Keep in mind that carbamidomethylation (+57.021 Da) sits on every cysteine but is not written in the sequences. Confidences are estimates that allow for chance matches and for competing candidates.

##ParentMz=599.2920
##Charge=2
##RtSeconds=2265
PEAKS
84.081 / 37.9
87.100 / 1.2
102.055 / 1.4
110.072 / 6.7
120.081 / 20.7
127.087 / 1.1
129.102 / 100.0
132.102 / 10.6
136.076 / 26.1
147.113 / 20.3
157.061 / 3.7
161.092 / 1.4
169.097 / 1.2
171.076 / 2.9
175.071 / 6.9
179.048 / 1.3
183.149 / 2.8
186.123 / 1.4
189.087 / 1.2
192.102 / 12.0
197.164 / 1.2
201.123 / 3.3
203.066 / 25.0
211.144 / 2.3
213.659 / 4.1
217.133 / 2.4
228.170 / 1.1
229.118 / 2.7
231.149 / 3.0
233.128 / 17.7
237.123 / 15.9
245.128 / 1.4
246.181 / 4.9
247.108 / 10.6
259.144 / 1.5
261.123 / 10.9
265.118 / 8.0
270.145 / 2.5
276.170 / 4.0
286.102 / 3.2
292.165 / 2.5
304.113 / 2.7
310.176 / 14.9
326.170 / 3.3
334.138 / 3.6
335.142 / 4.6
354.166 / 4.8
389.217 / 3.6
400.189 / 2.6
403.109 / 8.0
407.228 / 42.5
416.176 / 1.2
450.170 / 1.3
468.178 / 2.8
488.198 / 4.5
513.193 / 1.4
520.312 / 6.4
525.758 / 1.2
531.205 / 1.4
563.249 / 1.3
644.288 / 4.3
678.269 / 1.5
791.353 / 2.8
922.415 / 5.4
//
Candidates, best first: {"FKGDDDIPYK": 0.99}
PTMs: none | Calculated mass: 1196.5714 Da | Mass error: -1.6 ppm | Backbone bonds with an ion: 7 of 9 | Neutral mass: 1196.569 Da
Ions assigned: K-NH3 immonium at 84.081 | F immonium at 120.081 | y1-H2O at 129.102 | Y immonium at 136.076 | y1 at 147.113 | b2-NH3 at 259.144 | b2 at 276.170 | y2-H2O at 292.165 | y2 at 310.176 | int DIP at 326.170 | y3-H2O at 389.217 | int GDDD at 403.109 | y3 at 407.228 | int KGDD at 416.176 | y4 at 520.312 | y9 2+ at 525.758 | b5 at 563.249 | b6 at 678.269 | b7 at 791.353 | y8 at 922.415

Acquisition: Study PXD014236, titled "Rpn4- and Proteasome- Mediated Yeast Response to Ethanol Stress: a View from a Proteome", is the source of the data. Taxon: Saccharomyces cerevisiae. Cells lysed by sonication in ProteaseMAX, reduced, alkylated, trypsin digested, desalted on Oasis HLB. Nano LC C18 (120 min gradient) on Q Exactive HF, DDA top 15. Experimental condition: medium: YPD. Enzyme used for proteolysis: trypsin. Acquired on Q Exactive HF.